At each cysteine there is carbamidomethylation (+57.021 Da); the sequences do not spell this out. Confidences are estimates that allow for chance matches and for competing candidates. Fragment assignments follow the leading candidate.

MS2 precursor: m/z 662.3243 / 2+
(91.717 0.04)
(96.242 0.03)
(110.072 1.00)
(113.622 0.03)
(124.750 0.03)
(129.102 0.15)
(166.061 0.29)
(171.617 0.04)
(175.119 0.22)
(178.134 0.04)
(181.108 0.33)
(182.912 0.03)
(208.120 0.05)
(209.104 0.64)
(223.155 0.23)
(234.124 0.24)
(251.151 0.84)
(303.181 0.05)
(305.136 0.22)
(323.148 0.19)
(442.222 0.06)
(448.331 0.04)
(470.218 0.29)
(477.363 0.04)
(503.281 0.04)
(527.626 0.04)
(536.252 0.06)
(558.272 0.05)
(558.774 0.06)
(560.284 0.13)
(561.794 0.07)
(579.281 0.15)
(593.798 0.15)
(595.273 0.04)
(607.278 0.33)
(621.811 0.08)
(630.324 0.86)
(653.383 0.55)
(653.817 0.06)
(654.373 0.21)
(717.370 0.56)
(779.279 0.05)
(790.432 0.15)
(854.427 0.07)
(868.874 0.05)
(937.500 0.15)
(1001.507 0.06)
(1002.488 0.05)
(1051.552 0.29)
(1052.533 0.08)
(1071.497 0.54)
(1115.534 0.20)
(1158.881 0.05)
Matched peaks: y1 +R 175.119; y2 +Q 303.181; y6 717.370; y7 +H 854.427; y8 +F 1001.507; y9 +N 1115.534; y9++ 558.272; y10++ +A 593.798; b2 +HA 209.104; b3 +N 323.148; b4 +F 470.218; b5 +H 607.278; y7-CH4SO 790.432; y8-CH4SO 937.500; y9-CH4SO 1051.552; y10-CH4SO++ 561.794; b3-H2O 305.136; a2 181.108; a4 442.222; a5 579.281; precursor-CH4SO++ 630.324; precursor-NH3++ 653.817; imm(H) 110.072; y9++ 13C 558.774
Best match: HANFHPGM[Oxidation]LQR
Estimated confidence: 99%
PTMs: oxidation on M8 | Theoretical neutral mass: 1322.6302 Da | Intensity explained: 60% | From protein: Krueppel-like factor 13 (KLF13, Q9Y2Y9) | Protein positions: 249-259 | Residues the ladder does not order: P6-L9

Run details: The sample under study is from Homo sapiens. Sample conditions: treatment: SP1 motif DNA; method: label-free. Digestion enzyme: trypsin. The spectra were recorded with HCD fragmentation.